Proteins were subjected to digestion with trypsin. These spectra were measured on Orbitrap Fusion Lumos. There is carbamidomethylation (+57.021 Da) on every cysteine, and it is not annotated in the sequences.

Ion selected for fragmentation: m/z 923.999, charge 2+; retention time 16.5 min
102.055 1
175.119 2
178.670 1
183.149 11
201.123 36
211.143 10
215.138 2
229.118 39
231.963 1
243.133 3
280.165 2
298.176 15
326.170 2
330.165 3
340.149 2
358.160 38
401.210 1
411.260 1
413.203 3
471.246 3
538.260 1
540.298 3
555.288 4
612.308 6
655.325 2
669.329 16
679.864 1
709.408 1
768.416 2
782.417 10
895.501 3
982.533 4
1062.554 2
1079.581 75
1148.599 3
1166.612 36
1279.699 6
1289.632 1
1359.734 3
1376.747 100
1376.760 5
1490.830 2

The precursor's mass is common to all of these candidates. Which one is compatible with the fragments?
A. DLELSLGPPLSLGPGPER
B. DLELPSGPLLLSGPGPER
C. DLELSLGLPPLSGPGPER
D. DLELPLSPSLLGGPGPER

It's D: DLELPLSPSLLGGPGPER. For the b and y ions, the match counts are 8 for A, 10 for B, 8 for C and 17 for D.

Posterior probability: 99%
Peak annotations: 102.055 -> imm. E, 175.119 -> y1, 183.149 -> internal LP-CO, 201.123 -> a2, 211.143 -> internal LP, 215.138 -> internal LE-CO, 229.118 -> b2, 243.133 -> internal LE, 280.165 -> internal PLS-H2O, 298.176 -> internal PLS, 330.165 -> a3, 340.149 -> b3-H2O, 358.160 -> b3, 401.210 -> y3, 411.260 -> internal LPLS, 471.246 -> b4, 538.260 -> y5-NH3, 540.298 -> y11++, 555.288 -> y5, 612.308 -> y6, 669.329 -> y7, 768.416 -> b7, 782.417 -> y8, 895.501 -> y9, 982.533 -> y10, 1062.554 -> y11-NH3, 1079.581 -> y11, 1148.599 -> y12-H2O, 1166.612 -> y12, 1279.699 -> y13, 1359.734 -> y14-NH3, 1376.747 -> y14